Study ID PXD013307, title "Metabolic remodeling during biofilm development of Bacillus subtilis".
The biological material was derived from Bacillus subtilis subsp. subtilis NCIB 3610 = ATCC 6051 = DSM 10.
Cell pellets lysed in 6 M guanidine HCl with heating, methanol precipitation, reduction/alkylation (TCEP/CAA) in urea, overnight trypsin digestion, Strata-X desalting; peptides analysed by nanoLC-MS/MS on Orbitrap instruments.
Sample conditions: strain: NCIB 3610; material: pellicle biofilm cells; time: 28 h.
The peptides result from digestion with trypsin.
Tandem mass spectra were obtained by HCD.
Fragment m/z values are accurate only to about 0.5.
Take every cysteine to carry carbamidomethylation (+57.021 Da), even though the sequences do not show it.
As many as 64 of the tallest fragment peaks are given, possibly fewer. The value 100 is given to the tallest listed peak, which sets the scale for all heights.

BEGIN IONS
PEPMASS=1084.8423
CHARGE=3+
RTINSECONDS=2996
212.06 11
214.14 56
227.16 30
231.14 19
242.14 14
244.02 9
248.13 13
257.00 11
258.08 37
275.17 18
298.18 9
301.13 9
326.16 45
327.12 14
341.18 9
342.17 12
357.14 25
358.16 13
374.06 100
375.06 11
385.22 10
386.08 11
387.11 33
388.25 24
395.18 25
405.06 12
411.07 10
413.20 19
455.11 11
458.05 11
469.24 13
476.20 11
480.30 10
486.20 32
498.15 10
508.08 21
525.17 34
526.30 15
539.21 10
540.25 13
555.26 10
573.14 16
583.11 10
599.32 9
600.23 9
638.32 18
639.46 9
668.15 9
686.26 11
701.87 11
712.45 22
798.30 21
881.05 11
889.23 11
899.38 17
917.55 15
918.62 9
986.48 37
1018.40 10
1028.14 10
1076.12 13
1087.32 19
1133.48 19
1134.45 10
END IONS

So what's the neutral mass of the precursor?
3251.505 Da, i.e. (m/z − 1.00728) × 3.

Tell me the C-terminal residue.
Lysine [K].

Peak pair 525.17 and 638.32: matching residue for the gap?
A residue mass of 113.08, that of leucine or isoleucine (L/I), matches the observed gap of 113.15.

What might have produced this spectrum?
NVCPEVSIWNGYGPTENTTFSTCLHIQK - 0.99

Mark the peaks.
214.14,b2+
258.08,y2-NH3+
275.17,y2+
374.06,b3+
375.06,b3+ isotope
525.17,y4+
526.30,y4+ isotope
583.11,b5-NH3+
600.23,b5+
638.32,y5+
639.46,y5+ isotope
798.30,y6+
899.38,y7+ or b8+
917.55,y16++
986.48,y8+
1133.48,y9+
1134.45,y9+ isotope

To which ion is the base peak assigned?
m/z 374.06 represents b3+, namely the first 3 residues (NVC), charge 1+.